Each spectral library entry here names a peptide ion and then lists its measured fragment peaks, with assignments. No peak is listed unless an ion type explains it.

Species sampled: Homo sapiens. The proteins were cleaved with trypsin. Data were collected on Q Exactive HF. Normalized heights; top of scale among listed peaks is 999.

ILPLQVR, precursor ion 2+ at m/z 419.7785
• {"mz": 175.119, "int": 246} "y1"
• {"mz": 183.149, "int": 252} "int. LP-CO"
• {"mz": 199.180, "int": 497} "a2"
• {"mz": 211.144, "int": 68} "int. LP"
• {"mz": 227.175, "int": 51} "b2"
• {"mz": 274.185, "int": 46} "y2"
• {"mz": 306.696, "int": 451} "y5++"
• {"mz": 339.204, "int": 99} "int. PLQ"
• {"mz": 402.248, "int": 333} "y3"
• {"mz": 515.327, "int": 238} "y4"
• {"mz": 612.383, "int": 999} "y5"
ID confidence: confident

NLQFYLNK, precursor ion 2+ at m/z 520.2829
• {"mz": 101.071, "int": 106} "immonium Q"
• {"mz": 120.081, "int": 395} "immonium F"
• {"mz": 129.102, "int": 659} "y1-H2O"
• {"mz": 130.086, "int": 98} "y1-NH3"
• {"mz": 136.075, "int": 441} "immonium Y"
• {"mz": 147.112, "int": 293} "y1"
• {"mz": 200.139, "int": 999} "a2"
• {"mz": 228.134, "int": 129} "b2"
• {"mz": 261.155, "int": 368} "y2"
• {"mz": 276.135, "int": 134} "int. QF"
• {"mz": 311.138, "int": 77} "int. FY"
• {"mz": 356.192, "int": 112} "b3"
• {"mz": 374.239, "int": 156} "y3"
• {"mz": 439.196, "int": 114} "int. QFY"
• {"mz": 537.298, "int": 131} "y4"
• {"mz": 684.366, "int": 310} "y5"
• {"mz": 812.423, "int": 90} "y6"
ID confidence: confident

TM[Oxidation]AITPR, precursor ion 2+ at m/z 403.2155
• {"mz": 175.119, "int": 257} "y1"
• {"mz": 185.092, "int": 256} "b2-CH4SO"
• {"mz": 249.090, "int": 240} "b2"
• {"mz": 255.145, "int": 195} "y2-NH3"
• {"mz": 272.169, "int": 89} "y2"
• {"mz": 320.127, "int": 56} "b3"
• {"mz": 373.219, "int": 200} "y3"
• {"mz": 486.302, "int": 281} "y4"
• {"mz": 557.340, "int": 999} "y5"
• {"mz": 640.379, "int": 63} "y6-CH4SO"
ID confidence: confident